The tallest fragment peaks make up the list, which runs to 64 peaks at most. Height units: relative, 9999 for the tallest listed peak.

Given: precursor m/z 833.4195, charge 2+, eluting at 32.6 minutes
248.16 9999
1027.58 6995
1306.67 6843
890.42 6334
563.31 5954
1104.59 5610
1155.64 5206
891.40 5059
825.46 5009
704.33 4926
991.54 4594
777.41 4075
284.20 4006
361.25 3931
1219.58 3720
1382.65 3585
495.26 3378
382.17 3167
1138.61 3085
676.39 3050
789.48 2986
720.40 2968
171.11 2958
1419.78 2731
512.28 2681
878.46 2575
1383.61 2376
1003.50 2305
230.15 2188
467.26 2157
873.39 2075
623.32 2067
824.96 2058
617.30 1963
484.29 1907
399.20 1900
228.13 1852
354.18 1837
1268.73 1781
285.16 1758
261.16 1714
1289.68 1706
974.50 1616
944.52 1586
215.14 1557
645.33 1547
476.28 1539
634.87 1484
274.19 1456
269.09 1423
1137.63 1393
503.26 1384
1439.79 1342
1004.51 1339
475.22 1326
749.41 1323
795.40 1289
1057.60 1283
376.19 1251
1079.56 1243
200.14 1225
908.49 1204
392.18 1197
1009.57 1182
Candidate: GLIYDTIWSNNQNK
ID confidence: 99%
PTMs: none; Formula: C74H112N20O24; Error: +5.2 ppm; Bond coverage: 9 of 13; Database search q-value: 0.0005; Stretches of unproven order: G1-L2, D5-T6, N11-Q12, N13-K14
Annotation: 171.11 (b_2); 261.16 (y_2); 284.20 (b_3); 392.18 (internal IYD); 503.26 (y_4); 617.30 (y_5); 645.33 (b_6-H2O); 704.33 (y_6); 873.39 (y_7-NH3); 890.42 (y_7); 1003.50 (y_8); 1219.58 (y_10); 1382.65 (y_11)
Another precursor seems to contribute: GGIGNIQHTLISDITK, 2+, precursor 833.96. Ions: 228.13 (b_3); 248.16 (y_2); 285.16 (b_4); 361.25 (y_3); 399.20 (b_5); 476.28 (y_4); 512.28 (b_6); 563.31 (y_5); 676.39 (y_6); 777.41 (b_8); 789.48 (y_7); 878.46 (b_9); 991.54 (b_10); 1027.58 (y_9); 1155.64 (y_10); 1268.73 (y_11); 1306.67 (b_13); 1439.79 (y_13)

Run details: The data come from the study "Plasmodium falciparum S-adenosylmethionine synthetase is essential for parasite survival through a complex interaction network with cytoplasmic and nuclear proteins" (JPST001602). Recorded for this sample: organism: Plasmodium falciparum; strain: NF54; extract: streptavidin pull-down of biotinylated proteins; method: nanoLC-MS/MS Orbitrap Exploris 480 DDA positive mode. Digestion of the proteins employed trypsin. Note that fragmentation was by HCD.